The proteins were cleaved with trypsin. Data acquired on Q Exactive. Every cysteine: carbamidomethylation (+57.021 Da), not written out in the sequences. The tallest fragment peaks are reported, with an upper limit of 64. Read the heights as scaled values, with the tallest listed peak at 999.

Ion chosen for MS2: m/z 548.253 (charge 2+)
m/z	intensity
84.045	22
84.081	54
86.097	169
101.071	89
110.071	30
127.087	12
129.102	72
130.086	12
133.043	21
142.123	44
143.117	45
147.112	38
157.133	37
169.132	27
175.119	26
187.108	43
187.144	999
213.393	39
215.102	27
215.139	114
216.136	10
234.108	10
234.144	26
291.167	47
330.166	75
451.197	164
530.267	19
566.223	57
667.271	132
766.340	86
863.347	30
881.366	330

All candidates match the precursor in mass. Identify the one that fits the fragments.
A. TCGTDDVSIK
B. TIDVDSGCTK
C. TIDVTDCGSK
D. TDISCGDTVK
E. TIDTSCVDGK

C fits best. Matched b and y ions by option: 1 for A, 6 for B, 10 for C, 3 for D and 5 for E.

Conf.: 99%
Ion assignments: 84.081 immonium K-17 | 86.097 immonium L/I | 129.102 y1-18 | 130.086 y1-17 | 133.043 immonium C(cam) | 147.112 y1 | 187.108 int DV-28 | 187.144 a2 | 215.102 int DV | 215.139 b2 | 216.136 y2-18 | 234.144 y2 | 291.167 y3 | 330.166 b3 | 451.197 y4 | 566.223 y5 | 667.271 y6 | 766.340 y7 | 881.366 y8